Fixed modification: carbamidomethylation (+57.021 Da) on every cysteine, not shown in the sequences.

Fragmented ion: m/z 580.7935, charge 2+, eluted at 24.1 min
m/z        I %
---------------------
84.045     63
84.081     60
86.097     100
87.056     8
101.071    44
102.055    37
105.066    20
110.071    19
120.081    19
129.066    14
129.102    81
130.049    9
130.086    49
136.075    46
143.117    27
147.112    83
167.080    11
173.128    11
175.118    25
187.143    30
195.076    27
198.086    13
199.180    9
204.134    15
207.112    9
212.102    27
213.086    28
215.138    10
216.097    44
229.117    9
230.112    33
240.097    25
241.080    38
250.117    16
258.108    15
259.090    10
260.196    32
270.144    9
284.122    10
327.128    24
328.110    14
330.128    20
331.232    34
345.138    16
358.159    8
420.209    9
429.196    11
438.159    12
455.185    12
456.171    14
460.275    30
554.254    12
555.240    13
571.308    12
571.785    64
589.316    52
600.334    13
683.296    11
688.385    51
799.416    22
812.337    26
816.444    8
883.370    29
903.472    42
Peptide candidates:
#1 QESQVEEALK, probability 99%
Chemical formula: C48H81N13O20 | Calculated mass: 1159.5721 Da | Bond coverage: 8 of 9 | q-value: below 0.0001 | Source protein: H(+)-exporting diphosphatase (PHATR_21183, B5Y460) | Residues: 325-334 | Protein's organism: Phaeodactylum tricornutum | Precursor neutral mass: 1159.572 Da | Order taken from the database: Q1-E2
Identified fragments: 86.097 imm L/I; 147.112 y1; 129.102 y1-H2O; 571.785 precursor-H2O^2+; 84.045 imm E-H2O; 84.081 imm K-NH3; 589.316 y5; 688.385 y6; 130.086 y1-NH3; 101.071 a1; 216.097 SQ internal; 903.472 y8; 241.080 b2-NH3; 102.055 imm E; 331.232 y3; 230.112 a2; 260.196 y2; 460.275 y4; 883.370 b8-H2O; 812.337 b7-H2O; 240.097 b2-H2O; 327.128 b3-H2O; 799.416 y7-NH3; 330.128 EEA internal; 345.138 b3; 258.108 b2; 328.110 b3-NH3; 456.171 b4-NH3; 198.086 SQ-H2O internal; 555.240 b5-NH3; 554.254 b5-H2O; 571.308 y5-H2O; 455.185 b4-H2O; 429.196 VEEA internal; 683.296 b6-H2O; 259.090 EE internal; 229.117 VE internal; 358.159 VEE internal; 816.444 y7

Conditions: The sample was obtained from Phaeodactylum tricornutum. Sample details: material: cells. Proteolysis was carried out with trypsin. Instrument for these spectra: Q Exactive Plus.